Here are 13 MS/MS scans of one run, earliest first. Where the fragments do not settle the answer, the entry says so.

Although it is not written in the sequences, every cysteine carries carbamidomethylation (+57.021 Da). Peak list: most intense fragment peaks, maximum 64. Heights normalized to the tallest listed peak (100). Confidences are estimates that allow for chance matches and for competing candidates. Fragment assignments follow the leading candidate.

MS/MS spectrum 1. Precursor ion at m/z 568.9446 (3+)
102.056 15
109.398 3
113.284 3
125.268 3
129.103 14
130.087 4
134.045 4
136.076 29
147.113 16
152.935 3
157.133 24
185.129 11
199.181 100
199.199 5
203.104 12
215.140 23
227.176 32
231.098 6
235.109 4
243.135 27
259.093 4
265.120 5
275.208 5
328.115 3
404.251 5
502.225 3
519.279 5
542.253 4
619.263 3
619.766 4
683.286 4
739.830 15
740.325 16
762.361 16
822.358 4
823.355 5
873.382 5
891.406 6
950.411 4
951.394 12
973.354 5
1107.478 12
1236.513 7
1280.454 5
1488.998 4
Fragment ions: 102.06 Imm-E, 129.10 y1-18, 130.09 y1-17, 147.11 y1, 199.18 a2, 203.10 int(TE-28), 215.14 int(IE-28), 227.18 b2, 231.10 int(TE), 243.14 int(IE), 259.09 int(EE), 275.21 y2, 404.25 y3, 519.28 y4, 683.29 y11^2, 739.83 y12^2, 762.36 y6, 891.41 y7, 1107.48 y9, 1236.51 y10
Hits:
* LIIEEDTENEN(deam)EKK: almost certain, 98%
Elemental formula: C71H117N17O31; Calculated mass: 1703.8101 Da; Mass error: +1.1 ppm; Protein match: Nucleosome-remodeling factor subunit BPTF (BPTF, Q12830); Neutral mass: 1703.812 Da

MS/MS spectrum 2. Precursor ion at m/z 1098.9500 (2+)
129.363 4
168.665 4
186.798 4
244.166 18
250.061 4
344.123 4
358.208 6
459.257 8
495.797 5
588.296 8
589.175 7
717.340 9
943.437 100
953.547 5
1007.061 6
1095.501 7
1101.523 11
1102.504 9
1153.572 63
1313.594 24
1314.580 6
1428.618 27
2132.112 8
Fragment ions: 244.17 y2, 344.12 int(N(deam)NN), 358.21 y3, 459.26 y4, 588.30 y5, 589.18 b5-17, 717.34 y6, 943.44 y8, 1153.57 y10, 1313.59 y11, 1428.62 y12
Hits:
* MMN(deam)NNYDCPLPEEETNPK: about even, 45%
* MMNN(deam)NYDCPLPEEETNPK: less likely, 30%
* MMNNN(deam)YDCPLPEEETNPK: less likely, 25%
The fragments leave the site open.
Protein match: Plakophilin-1 (PKP1, Q13835); Neutral mass: 2195.885 Da

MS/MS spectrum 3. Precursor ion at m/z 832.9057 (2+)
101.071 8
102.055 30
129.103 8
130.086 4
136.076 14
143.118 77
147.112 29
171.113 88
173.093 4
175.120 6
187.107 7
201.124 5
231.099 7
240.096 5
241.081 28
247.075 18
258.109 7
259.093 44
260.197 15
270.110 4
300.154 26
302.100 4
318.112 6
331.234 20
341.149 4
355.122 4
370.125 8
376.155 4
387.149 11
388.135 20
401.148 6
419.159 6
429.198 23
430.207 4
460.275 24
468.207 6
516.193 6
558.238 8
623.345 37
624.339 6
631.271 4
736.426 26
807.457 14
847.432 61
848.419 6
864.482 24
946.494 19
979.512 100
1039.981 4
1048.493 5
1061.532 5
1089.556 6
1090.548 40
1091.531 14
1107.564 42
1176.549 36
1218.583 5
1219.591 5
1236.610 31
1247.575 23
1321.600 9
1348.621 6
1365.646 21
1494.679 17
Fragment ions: 101.07 Imm-Q, 102.06 Imm-E, 129.10 y1-18, 130.09 y1-17, 136.08 Imm-Y, 143.12 a2, 147.11 y1, 171.11 b2, 231.10 int(EE-28), 240.10 int(EQ-18), 241.08 int(EE-18), 258.11 int(EQ), 259.09 int(EE), 260.20 y2, 300.15 b3, 331.23 y3, 370.13 int(EEE-18), 387.15 int(EEQ), 388.14 int(EEE), 429.20 b4, 460.28 y4, 516.19 int(EEEQ), 558.24 b5, 623.35 y5, 736.43 y6, 807.46 y7, 864.48 y8, 979.51 y9, 1089.56 y10-18, 1090.55 y10-17, 1107.56 y10, 1218.58 y11-18, 1219.59 y11-17, 1236.61 y11, 1348.62 y12-17, 1365.65 y12, 1494.68 y13
Hits:
* AVEEEQN(deam)GALYEAIK: almost certain, 99%
Elemental formula: C72H113N17O28; Calculated mass: 1663.7941 Da; Mass error: +1.7 ppm; Protein match: F-box only protein 9 (FBXO9, Q9UK97); Neutral mass: 1663.797 Da

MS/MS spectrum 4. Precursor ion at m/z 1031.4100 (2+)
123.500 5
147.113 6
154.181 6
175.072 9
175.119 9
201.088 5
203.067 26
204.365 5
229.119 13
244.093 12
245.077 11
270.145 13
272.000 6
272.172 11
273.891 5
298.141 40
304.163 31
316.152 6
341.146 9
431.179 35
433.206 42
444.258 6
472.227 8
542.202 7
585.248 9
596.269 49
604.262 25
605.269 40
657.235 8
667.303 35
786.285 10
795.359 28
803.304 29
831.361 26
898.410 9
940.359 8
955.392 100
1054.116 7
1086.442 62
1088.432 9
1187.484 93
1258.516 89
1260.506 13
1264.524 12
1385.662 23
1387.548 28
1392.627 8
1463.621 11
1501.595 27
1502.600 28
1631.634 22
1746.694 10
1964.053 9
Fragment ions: 175.07 a2, 175.12 y1, 201.09 int(EA), 203.07 b2, 229.12 int(LD), 244.09 int(EN), 245.08 int(DE), 298.14 b3-18, 304.16 y2, 316.15 b3, 431.18 b4, 433.21 y3, 542.20 b5-18, 585.25 y9-18^2, 596.27 y4, 657.24 b6-17, 667.30 y5, 786.29 b7-17, 795.36 y6, 803.30 b7, 955.39 y7, 1086.44 y8, 1088.43 b10-18, 1187.48 y9, 1258.52 y10, 1387.55 y11, 1501.60 y12, 1502.60 y12 13C
Hits:
* DSLDENEATMCQAYEER isolated at M+1: about even, 45%
* DSLDEN(deam)EATMCQAYEER: about even, 45%
The 1 Da shift has two readings: isotope or deamidation.
Protein match: Leucine zipper putative tumor suppressor 2 (LZTS2, Q9BRK4); Neutral mass: 2060.805 Da (M+1 peak)

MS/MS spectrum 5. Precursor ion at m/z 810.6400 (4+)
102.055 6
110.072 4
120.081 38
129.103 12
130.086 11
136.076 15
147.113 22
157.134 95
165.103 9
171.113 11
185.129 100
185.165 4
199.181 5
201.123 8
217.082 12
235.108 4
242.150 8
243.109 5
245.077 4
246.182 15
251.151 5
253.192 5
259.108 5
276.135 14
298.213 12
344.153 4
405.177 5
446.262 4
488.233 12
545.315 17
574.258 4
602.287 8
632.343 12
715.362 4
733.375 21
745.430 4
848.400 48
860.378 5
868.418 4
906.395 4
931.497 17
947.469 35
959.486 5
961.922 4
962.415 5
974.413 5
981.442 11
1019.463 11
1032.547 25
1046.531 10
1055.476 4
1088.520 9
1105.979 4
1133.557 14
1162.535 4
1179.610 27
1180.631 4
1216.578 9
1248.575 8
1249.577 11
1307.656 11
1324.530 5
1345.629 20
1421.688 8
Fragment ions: 102.06 Imm-E, 120.08 Imm-F, 129.10 y1-18, 130.09 y1-17, 147.11 y1, 157.13 a2, 171.11 int(LG), 185.13 b2, 201.12 int(VT), 217.08 int(TD), 235.11 int(FS), 243.11 int(NQ), 245.08 int(ED), 246.18 y2, 298.21 b3, 446.26 y4, 715.36 y7-18, 733.38 y7, 848.40 y8, 947.47 y9, 981.44 y27^3, 1046.53 y10, 1088.52 b11-18
Hits:
* ALLGFSSDVTDREDDKNQDSVVN(deam)GTEAEVK: highly likely, 90%
Elemental formula: C134H215N37O56; Calculated mass: 3238.5113 Da; Mass error: +6.0 ppm; Protein match: Striatin (STRN, O43815); Neutral mass: 3238.531 Da

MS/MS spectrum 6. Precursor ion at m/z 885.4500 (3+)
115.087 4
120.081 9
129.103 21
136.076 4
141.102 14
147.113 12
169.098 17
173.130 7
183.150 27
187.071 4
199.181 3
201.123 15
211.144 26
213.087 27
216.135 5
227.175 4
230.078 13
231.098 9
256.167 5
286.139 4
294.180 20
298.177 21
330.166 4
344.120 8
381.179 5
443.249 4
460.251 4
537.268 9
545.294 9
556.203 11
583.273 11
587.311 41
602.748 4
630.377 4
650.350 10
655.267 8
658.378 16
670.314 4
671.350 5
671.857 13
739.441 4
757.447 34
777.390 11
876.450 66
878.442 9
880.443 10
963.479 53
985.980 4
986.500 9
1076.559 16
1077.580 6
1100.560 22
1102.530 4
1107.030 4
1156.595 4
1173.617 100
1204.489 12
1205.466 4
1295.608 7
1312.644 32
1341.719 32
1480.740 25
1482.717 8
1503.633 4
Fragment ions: 120.08 Imm-F, 129.10 y1-18, 141.10 int(PA-28), 147.11 y1, 169.10 int(PA), 173.13 int(LS-28), 183.15 int(PL-28), 199.18 int(LL-28), 201.12 int(LS), 211.14 int(PL), 213.09 int(PD), 216.14 b2, 227.18 int(LL), 230.08 int(ND), 294.18 y2, 298.18 int(PLS), 330.17 int(TDL), 344.12 int(NDN), 381.18 int(PDPA), 443.25 int(TDLL), 537.27 y4, 545.29 b5, 583.27 int(PELQD), 587.31 y10^2, 650.35 y5, 658.38 b6, 671.35 y12^2, 671.86 y12^2 13C, 739.44 b7-18, 757.45 b7, 777.39 y14^2, 876.45 y7, 880.44 b17-18^2, 963.48 y8, 1076.56 y9, 1100.56 b10, 1156.60 y10-17, 1173.62 y10, 1295.61 b12-17, 1312.64 b12, 1341.72 y12, 1480.74 b14
Hits:
* SKTDLLVNDNPDPAPLSPELQDFK isolated at M+1: highly likely, 90%
Elemental formula: C117H185N29O41; Calculated mass: 2652.3283 Da; Protein match: Zinc finger transcription factor Trps1 (TRPS1, Q9UHF7); Neutral mass: 2653.328 Da (M+1 peak)

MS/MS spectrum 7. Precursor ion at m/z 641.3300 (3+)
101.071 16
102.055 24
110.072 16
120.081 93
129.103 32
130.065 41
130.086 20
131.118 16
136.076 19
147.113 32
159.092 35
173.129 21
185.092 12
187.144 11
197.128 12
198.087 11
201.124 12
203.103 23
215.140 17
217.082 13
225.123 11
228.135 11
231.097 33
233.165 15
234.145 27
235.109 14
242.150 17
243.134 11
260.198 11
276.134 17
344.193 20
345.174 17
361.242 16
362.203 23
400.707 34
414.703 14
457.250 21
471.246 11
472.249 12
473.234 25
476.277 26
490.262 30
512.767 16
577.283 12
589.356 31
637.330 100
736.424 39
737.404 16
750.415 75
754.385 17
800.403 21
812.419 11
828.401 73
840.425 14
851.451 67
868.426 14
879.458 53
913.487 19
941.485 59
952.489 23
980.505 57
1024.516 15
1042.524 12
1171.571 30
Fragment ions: 101.07 Imm-Q, 102.06 Imm-E, 120.08 Imm-F, 129.10 y1-18, 130.09 y1-17, 147.11 y1, 159.09 Imm-W, 187.14 int(LT-28), 197.13 int(LT-18), 203.10 int(TE-28), 215.14 int(LT), 225.12 b2-17, 231.10 int(TE), 234.15 y2, 242.15 b2, 243.13 int(EL), 276.13 int(FQ), 344.19 y3-18, 345.17 y3-17, 362.20 y3, 414.70 b6^2, 471.25 b7^2, 472.25 y4-18, 473.23 y4-17, 490.26 y4, 512.77 b8-18^2, 577.28 b9-18^2, 637.33 y5, 750.42 y6, 800.40 a6, 828.40 b6, 840.43 y13^2, 879.46 y7, 913.49 a7, 941.49 b7, 980.51 y8, 1024.52 b8-18, 1042.52 b8, 1171.57 b9
Hits:
* LQDREWLTELFQQSK isolated at M+1: highly likely, 90%
Elemental formula: C86H133N23O27; Calculated mass: 1919.9741 Da; Protein match: Eukaryotic translation initiation factor 4 gamma 2 (EIF4G2, P78344); Neutral mass: 1920.968 Da (M+1 peak)

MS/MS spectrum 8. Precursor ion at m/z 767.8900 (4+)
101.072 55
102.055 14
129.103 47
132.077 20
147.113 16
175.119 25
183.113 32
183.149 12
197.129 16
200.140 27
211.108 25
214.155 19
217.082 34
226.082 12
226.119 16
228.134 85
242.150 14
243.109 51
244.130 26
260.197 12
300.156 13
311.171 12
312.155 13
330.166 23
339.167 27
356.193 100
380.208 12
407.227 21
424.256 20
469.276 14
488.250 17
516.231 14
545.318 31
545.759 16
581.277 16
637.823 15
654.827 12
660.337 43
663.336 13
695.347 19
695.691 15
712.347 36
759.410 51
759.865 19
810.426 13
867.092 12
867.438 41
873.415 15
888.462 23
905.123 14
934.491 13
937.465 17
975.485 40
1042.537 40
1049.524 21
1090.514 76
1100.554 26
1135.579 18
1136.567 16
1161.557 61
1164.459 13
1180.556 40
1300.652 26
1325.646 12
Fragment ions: 101.07 Imm-Q, 102.06 Imm-E, 175.12 y1, 200.14 a2, 211.11 b2-17, 214.16 int(QL-28), 217.08 int(SE), 228.13 b2, 242.15 int(QL), 243.11 int(NQ), 244.13 int(KD), 300.16 int(LAD), 312.16 int(LSE-18), 330.17 int(LSE), 339.17 b3-17, 356.19 b3, 380.21 y6^2, 469.28 b4, 488.25 y8^2, 545.32 y4, 545.76 y9^2, 581.28 y10^2, 637.82 y11^2, 660.34 y5, 695.35 y18^3, 759.41 y6, 867.09 y23^3, 873.42 y15^2, 888.46 y7, 937.47 y16^2, 975.49 y8, 1042.54 y18^2, 1090.51 y9, 1135.58 y20^2, 1161.56 y10
Hits:
* INQLSELADPLKDELNLADSEVDNQKR isolated at M+1: more likely than not, 80%
* INQLSELADPLKDELN(deam)LADSEVDNQKR: less likely, 5%
The 1 Da shift has two readings: isotope or deamidation.
Protein match: Structural maintenance of chromosomes protein 6 (SMC6, Q96SB8); Neutral mass: 3067.531 Da (M+1 peak)

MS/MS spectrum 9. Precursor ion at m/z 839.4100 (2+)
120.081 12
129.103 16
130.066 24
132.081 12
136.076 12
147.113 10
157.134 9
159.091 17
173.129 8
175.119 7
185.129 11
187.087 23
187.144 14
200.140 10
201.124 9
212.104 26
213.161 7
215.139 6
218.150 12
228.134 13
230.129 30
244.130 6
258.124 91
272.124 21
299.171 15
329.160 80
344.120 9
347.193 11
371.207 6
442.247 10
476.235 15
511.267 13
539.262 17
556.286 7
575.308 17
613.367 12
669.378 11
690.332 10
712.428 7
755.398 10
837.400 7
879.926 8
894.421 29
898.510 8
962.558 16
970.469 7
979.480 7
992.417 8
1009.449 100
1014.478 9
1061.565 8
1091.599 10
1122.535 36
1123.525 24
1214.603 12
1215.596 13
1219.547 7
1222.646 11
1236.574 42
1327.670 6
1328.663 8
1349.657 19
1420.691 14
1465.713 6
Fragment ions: 120.08 Imm-F, 129.10 y1-18, 147.11 y1, 157.13 int(AL-28), 159.09 Imm-W, 185.13 int(AL), 200.14 y2-18, 201.12 y2-17, 218.15 y2, 228.13 int(LN), 230.13 a2, 258.12 b2, 299.17 int(ALN), 329.16 b3, 347.19 y3, 371.21 int(WAL), 442.25 b4, 476.24 y4, 539.26 b5-17, 556.29 b5, 575.31 y5, 669.38 b6, 690.33 y6, 837.40 y7, 894.42 y8, 992.42 y9-17, 1009.45 y9, 1122.54 y10, 1219.55 y11-17, 1236.57 y11, 1349.66 y12, 1420.69 y13
Hits:
* AWALNLN(deam)GFDVEEAK: almost certain, 99%
Elemental formula: C76H112N18O25; Calculated mass: 1676.8046 Da; Mass error: +0.5 ppm; Protein match: Cell division cycle protein 20 homolog (CDC20, Q12834); Neutral mass: 1676.805 Da

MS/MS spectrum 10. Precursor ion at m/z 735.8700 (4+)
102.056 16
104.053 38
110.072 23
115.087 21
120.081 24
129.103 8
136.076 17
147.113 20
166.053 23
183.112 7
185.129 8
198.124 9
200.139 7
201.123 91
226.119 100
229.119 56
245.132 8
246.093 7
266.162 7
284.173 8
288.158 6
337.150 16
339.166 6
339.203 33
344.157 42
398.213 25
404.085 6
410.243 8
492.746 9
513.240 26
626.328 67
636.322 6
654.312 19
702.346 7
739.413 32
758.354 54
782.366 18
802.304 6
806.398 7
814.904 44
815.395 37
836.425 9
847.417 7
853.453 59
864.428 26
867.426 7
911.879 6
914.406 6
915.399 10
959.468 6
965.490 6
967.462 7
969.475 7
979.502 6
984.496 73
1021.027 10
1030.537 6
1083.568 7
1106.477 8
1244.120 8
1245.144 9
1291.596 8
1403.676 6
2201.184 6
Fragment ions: 102.06 Imm-E, 104.05 Imm-M, 110.07 Imm-H, 129.10 y1-18, 147.11 y1, 185.13 int(LA), 198.12 int(PQ-28), 201.12 a2, 226.12 int(PQ), 229.12 b2, 246.09 int(MN), 266.16 y2-18, 284.17 y2, 339.20 int(PQL), 398.21 y3, 410.24 int(PQLA), 492.75 y8^2, 513.24 y4, 626.33 y5, 654.31 int(PQLAED), 739.41 y6, 758.35 b14^2, 806.40 b15-17^2, 814.90 b15^2, 836.43 y7-17, 853.45 y7, 867.43 y15^2, 965.49 y17^2, 967.46 y8-17, 969.48 b18-18^2, 984.50 y8, 1021.03 y18-17^2, 1083.57 y9
Hits:
* VEPQLAEDQPVHGDIDLVMNLIDNHK isolated at M+1: highly likely, 85%
Elemental formula: C127H203N35O43S; Calculated mass: 2938.4495 Da; Protein match: Dystonin (DST, Q03001); Neutral mass: 2939.451 Da (M+1 peak)

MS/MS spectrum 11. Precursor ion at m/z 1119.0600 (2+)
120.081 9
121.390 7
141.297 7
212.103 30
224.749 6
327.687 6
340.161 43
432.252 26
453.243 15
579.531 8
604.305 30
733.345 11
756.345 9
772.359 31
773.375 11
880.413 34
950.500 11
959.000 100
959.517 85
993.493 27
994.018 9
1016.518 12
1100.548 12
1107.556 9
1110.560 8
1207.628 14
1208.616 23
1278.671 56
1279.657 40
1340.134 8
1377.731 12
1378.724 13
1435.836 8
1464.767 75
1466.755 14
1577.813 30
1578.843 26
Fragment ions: 120.08 Imm-F, 212.10 int(PN), 340.16 int(PNQ), 432.25 y3, 453.24 int(PNQL), 604.31 y5, 733.35 y6, 772.36 b7, 880.41 y7, 950.50 y17-17^2, 959.00 y17^2, 993.49 y8, 1016.52 y18^2, 1207.63 y10, 1278.67 y11, 1377.73 y12, 1378.72 y12 13C, 1464.77 y13
Hits:
* GFDPNQLSVATLLFEGDREK isolated at M+1: highly likely, 90%
Elemental formula: C99H154N26O33; Calculated mass: 2235.1172 Da; Protein match: Alkyldihydroxyacetonephosphate synthase, peroxisomal (AGPS, O00116); Neutral mass: 2236.105 Da (M+1 peak)

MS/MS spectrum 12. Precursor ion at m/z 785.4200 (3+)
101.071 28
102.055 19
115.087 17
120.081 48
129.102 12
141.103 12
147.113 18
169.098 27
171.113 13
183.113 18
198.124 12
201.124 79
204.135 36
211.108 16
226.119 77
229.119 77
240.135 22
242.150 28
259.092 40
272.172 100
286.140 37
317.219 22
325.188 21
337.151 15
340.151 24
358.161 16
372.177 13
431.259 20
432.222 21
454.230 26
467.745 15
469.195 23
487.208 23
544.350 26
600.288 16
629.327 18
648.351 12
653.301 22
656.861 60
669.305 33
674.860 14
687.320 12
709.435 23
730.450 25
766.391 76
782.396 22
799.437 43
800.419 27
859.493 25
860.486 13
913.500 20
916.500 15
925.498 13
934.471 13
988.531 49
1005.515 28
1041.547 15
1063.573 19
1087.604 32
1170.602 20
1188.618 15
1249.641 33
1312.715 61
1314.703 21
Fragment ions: 101.07 Imm-Q, 102.06 a1, 129.10 y1-18, 147.11 y1, 171.11 int(LG), 198.12 int(QP-28), 201.12 a2, 204.14 y2, 211.11 b2-18, 226.12 int(QP), 229.12 b2, 242.15 int(LQ), 259.09 int(EE), 317.22 y3, 325.19 int(PQV), 340.15 b3-18, 358.16 b3, 372.18 int(EEI), 431.26 y4, 454.23 int(PQVE), 469.20 b4-18, 487.21 b4, 544.35 y5, 600.29 b5, 648.35 y12-17^2, 656.86 y12^2, 669.31 b6-18, 687.32 b6, 730.45 y7, 782.40 b7-18, 800.42 b7, 859.49 y8, 913.50 b8, 988.53 y9, 1041.55 b9, 1087.60 y10, 1249.64 b11-17, 1312.72 y12
Hits:
* EVEEISLLQPQVEESVLNLGK isolated at M+1: highly likely, 85%
Elemental formula: C103H173N25O37; Calculated mass: 2352.2424 Da; Protein match: Nucleolar protein 56 (NOP56, O00567); Neutral mass: 2353.238 Da (M+1 peak)

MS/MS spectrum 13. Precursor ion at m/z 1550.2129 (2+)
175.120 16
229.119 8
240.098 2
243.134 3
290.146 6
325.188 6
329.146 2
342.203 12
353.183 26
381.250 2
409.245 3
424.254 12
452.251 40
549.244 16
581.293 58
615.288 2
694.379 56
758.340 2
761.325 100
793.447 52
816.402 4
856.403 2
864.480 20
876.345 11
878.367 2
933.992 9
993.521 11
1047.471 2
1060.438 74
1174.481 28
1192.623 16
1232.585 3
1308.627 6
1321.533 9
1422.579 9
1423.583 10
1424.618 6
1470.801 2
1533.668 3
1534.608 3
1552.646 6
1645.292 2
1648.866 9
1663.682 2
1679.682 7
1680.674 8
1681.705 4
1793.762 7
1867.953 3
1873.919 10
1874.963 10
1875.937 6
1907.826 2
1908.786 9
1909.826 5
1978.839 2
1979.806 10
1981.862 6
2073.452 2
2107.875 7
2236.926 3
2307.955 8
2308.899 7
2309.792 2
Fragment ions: 175.12 y1, 229.12 int(VE), 240.10 b2, 243.13 int(EL), 290.15 y2, 325.19 a3, 329.15 int(AEQ), 342.20 int(LVE), 353.18 b3, 424.25 a4, 452.25 b4, 549.24 y4, 581.29 b5, 694.38 b6, 761.33 y6, 793.45 b7, 864.48 b8, 876.35 y7, 993.52 b9, 1060.44 y9, 1174.48 y10, 1192.62 b11, 1321.53 y11, 1422.58 y12, 1423.58 y12 13C, 1679.68 y14, 1680.67 y14 13C, 1907.83 y16, 1978.84 y17
Hits:
* (pyro)-QQLVELVAEQADLEQTFNPSDPDCVDR: almost certain, 99%
Elemental formula: C131H203N35O50S; Calculated mass: 3098.4139 Da; Mass error: -0.8 ppm; Protein match: Apoptosis inhibitor 5 (API5, Q9BZZ5); Neutral mass: 3098.411 Da

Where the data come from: This one is from Homo sapiens. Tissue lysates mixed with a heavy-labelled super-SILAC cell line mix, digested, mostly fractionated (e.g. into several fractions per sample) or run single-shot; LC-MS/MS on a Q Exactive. Sample conditions: material: cell line. Peptides were produced with trypsin as the protease. Fragmentation technique: HCD.